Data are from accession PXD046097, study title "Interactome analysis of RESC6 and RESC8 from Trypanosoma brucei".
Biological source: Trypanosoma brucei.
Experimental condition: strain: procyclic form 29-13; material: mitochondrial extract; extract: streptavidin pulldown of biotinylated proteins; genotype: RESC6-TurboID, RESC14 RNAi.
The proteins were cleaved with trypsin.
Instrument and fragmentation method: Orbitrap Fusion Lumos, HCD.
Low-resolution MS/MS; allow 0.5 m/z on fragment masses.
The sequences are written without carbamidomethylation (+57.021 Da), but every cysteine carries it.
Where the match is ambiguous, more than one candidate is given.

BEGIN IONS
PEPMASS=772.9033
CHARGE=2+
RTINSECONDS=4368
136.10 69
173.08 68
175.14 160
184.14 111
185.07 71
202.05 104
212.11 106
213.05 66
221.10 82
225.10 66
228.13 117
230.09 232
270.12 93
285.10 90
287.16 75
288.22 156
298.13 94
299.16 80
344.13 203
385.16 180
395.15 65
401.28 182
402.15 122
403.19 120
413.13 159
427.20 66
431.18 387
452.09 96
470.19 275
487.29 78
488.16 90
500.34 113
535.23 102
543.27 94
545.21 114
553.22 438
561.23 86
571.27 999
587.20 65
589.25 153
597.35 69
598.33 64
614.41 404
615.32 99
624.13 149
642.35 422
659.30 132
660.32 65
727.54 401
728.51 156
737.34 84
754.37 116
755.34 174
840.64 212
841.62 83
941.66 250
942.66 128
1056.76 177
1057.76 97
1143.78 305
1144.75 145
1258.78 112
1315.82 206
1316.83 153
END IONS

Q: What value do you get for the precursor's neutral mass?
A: Neutral mass: 1543.792 Da; formula: (m/z − 1.00728) × 2.

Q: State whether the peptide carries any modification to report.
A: Modifications to report: none.

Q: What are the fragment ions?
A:
mz,ion
175.14,y1
202.05,a2
212.11,b2-H2O
230.09,b2
270.12,b3-NH3
287.16,b3
288.22,y2
385.16,b4-NH3
401.28,y3
402.15,b4
500.34,y4
587.20,b6-NH3
597.35,y5-NH3
614.41,y5
615.32,y5 13C
727.54,y6
728.51,y6 13C
840.64,y7
841.62,y7 13C
941.66,y8
942.66,y8 13C
1056.76,y9
1057.76,y9 13C
1143.78,y10
1144.75,y10 13C
1258.78,y11
1315.82,y12
1316.83,y12 13C

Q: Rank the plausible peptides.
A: NDGDSDTLLNVLLR [confident, 99%]

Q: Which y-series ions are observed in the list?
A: y1, y2, y3, y4, y5, y6, y7, y8, y9, y10, y11 and y12.

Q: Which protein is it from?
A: Mitochondrial 3' processome subunit 3 (MPSS3, A0A120KVW2), residues 509 to 522.

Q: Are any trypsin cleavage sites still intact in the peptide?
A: The peptide contains none.

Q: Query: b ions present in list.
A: b2, b3 and b4.